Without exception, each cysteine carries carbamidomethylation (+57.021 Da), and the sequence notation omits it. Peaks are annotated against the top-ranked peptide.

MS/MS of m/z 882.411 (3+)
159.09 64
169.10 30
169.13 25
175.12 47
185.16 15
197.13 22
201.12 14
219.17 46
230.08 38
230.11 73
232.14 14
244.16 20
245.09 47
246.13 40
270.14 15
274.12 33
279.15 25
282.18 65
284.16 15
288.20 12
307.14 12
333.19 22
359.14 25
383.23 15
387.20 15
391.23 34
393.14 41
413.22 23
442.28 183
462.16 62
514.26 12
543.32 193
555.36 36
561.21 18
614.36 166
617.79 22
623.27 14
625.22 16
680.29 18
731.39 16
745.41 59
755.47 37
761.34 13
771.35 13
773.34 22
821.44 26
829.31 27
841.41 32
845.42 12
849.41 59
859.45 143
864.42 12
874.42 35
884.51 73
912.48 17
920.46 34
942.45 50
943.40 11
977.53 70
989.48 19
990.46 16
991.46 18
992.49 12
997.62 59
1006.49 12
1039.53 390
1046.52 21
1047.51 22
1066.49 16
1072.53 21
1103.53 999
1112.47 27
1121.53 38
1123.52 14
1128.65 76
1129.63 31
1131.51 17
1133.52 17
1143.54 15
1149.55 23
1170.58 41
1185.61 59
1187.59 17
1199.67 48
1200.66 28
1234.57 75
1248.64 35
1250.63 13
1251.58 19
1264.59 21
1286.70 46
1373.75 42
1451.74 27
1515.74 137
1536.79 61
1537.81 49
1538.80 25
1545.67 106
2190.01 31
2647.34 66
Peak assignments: imm(W) = 159.09, int. PA = 169.10, y_1 = 175.12, int. LS = 201.12, b_2 = 230.08, y_2 = 232.14, int. PM[+15.9949] = 245.09, int. TPA = 270.14, int. PAL = 282.18, y_3 = 333.19, int. PM[+15.9949]N = 359.14, int. TPAL = 383.23, int. WLS = 387.20, b_3 = 393.14, b_4-H2O = 462.16, y_5 = 543.32, int. PM[+15.9949]NMA = 561.21, y_6 = 614.36, y_11^2 = 617.79, b_5-H2O = 625.22, y_7 = 745.41, b_6 = 829.31, y_8 = 859.45, y_9 = 1006.49, y_10-CH4SO = 1039.53, y_10 = 1103.53, b_9-H2O = 1112.47, y_11-CH4SO = 1170.58, y_11 = 1234.57, y_14-CH4SO = 1451.74, y_14 = 1515.74
Top hit: NDYSYWLSTPALMPM[+15.9949]NMAPITGR
Assignment confidence: secure, 99%
Mods: oxidation on M15
Elemental formula: C117H177N29O35S3
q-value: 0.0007
Protein match: Collagen alpha-3(IV) chain (COL4A3, Q01955)
Measured neutral mass: 2644.211 Da
Order taken from the database: N1-D2, S4-W6, L7-T9, P10-L12, P19-I20

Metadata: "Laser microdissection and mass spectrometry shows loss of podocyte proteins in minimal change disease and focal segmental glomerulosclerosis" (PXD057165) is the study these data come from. Taxon: Homo sapiens. Sample conditions: material: kidney glomeruli (laser-microdissected, FFPE biopsy); clinical group: membranous nephropathy. Proteins were digested with trypsin. Source instrument: Q Exactive.